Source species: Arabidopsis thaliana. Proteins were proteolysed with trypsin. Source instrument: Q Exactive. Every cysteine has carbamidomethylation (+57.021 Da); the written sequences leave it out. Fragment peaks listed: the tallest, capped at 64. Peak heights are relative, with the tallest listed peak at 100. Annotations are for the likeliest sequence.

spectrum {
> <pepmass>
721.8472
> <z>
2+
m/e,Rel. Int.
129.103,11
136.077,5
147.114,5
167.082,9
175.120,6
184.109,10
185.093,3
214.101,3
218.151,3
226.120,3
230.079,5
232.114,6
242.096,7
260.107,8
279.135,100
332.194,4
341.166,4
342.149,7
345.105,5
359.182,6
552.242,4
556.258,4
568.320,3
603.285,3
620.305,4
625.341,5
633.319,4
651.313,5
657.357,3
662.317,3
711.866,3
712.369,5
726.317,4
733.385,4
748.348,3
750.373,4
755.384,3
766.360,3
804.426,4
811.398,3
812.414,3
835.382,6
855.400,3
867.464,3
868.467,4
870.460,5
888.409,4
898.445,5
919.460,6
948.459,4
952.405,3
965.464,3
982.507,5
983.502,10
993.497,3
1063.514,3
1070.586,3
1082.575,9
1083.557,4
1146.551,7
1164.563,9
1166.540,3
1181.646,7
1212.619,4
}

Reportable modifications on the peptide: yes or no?
Nope.

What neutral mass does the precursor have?
Mass (neutral) 1441.680 Da, computed as (m/z − 1.00728) × 2.

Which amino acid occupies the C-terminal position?
It is tyrosine (Y).

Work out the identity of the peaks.
136.08 → immonium Y
279.14 → y2
603.29 → b5-NH3
620.31 → b5
733.39 → b6
804.43 → b7
919.46 → b8
1063.51 → b10
1146.55 → b11-H2O
1164.56 → b11

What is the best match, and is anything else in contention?
KAEQYLADSGTPY
Estimated confidence: 0.99
Other contenders: n/a

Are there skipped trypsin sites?
Cleavage was missed after K1, for a total of 1.

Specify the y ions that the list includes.
y2.

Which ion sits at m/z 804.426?
m/z 804.426 is assigned as b7, that is, the first 7 residues (KAEQYLA), charge 1+.

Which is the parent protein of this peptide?
Uncharacterized protein At5g02240 (At5g02240, Q94EG6), residues 157 to 169 (not unique: other genes encoding it, 4).